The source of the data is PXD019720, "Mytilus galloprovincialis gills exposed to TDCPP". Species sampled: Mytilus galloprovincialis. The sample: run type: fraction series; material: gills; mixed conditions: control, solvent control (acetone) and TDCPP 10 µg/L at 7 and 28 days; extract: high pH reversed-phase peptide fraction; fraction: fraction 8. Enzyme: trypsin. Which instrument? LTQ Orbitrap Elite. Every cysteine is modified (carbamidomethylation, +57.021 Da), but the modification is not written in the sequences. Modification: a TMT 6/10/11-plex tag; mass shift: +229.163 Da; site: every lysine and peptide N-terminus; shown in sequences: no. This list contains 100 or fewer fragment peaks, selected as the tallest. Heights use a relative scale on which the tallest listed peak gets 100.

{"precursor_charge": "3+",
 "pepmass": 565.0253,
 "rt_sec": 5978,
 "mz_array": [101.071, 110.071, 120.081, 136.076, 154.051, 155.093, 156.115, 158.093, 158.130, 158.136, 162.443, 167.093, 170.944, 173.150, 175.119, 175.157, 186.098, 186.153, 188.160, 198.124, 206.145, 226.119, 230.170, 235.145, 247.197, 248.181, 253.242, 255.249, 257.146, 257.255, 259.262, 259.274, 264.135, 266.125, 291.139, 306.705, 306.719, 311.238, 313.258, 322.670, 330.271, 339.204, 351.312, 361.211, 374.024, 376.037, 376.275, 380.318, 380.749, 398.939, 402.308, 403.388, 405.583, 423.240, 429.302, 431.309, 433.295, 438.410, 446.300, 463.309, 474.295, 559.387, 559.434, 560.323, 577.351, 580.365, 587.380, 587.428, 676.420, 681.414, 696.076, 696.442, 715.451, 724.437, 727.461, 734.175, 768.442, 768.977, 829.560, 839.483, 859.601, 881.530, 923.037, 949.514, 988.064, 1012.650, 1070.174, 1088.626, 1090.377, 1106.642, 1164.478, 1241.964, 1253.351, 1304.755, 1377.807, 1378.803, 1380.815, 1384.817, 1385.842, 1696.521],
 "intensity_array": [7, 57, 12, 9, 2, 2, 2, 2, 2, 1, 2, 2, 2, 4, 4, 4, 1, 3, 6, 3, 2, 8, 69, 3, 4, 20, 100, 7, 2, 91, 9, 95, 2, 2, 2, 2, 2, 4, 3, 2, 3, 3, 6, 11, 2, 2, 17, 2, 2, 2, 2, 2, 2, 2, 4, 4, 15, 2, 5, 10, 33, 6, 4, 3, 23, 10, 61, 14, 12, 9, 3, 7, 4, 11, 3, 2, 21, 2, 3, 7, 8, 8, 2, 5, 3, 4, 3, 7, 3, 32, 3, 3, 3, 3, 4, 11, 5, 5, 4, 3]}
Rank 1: KPQLSTFGK
Conf.: 99%
Other contenders: n/a
Modifications: only the fixed ones
Formula: C70[13C]12H136N15[15N]3O19
Calculated monoisotopic mass: 1692.0543 Da
Mass error: -0.1 ppm
Backbone bonds with an ion: 7 of 8
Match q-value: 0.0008
Residues the ladder does not order: P2-Q3
Fragment annotation:
cleaved tag	230.17
y8+	1106.64
y5+	768.44
y1+	376.28
y2+	433.30
b1+	587.43
imm(F)	120.08
y3+	580.37
b4++	463.31
y4+	681.41
y6+	881.53
y8-H2O+	1088.63
imm(Q)	101.07
a1+	559.43
b5+	1012.65